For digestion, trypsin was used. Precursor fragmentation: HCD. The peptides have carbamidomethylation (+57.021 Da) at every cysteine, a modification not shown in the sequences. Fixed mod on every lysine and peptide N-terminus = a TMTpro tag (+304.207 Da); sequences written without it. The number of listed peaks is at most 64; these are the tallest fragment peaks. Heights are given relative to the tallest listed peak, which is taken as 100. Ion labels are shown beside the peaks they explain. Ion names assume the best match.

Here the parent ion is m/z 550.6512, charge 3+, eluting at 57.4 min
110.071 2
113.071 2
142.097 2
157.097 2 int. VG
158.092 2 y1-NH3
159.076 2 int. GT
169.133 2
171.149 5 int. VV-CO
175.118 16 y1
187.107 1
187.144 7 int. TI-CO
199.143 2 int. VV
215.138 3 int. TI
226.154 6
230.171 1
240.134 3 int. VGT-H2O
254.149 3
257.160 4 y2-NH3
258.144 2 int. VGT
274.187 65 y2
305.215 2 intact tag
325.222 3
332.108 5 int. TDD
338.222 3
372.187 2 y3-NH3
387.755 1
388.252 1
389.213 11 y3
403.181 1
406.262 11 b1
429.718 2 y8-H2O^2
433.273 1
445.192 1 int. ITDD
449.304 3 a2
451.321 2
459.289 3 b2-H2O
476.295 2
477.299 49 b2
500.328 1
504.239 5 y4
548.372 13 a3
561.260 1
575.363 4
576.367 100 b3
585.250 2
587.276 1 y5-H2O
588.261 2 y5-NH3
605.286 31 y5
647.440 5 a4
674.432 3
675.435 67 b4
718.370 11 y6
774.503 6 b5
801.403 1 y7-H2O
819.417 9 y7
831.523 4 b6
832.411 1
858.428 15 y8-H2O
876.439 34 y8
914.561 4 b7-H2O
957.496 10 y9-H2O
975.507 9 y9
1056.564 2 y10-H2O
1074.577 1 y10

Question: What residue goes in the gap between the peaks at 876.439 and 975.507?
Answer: Spacing 99.068 -> valine (V), residue mass 99.068.

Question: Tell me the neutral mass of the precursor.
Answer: The neutral mass is 1648.932 Da, from (m/z − 1.00728) × 3.

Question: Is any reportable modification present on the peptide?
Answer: Modifications to report: none.

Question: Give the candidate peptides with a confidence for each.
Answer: TAVVVGTITDDVR
Confidence in the match: 99%

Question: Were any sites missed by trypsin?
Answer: There are none.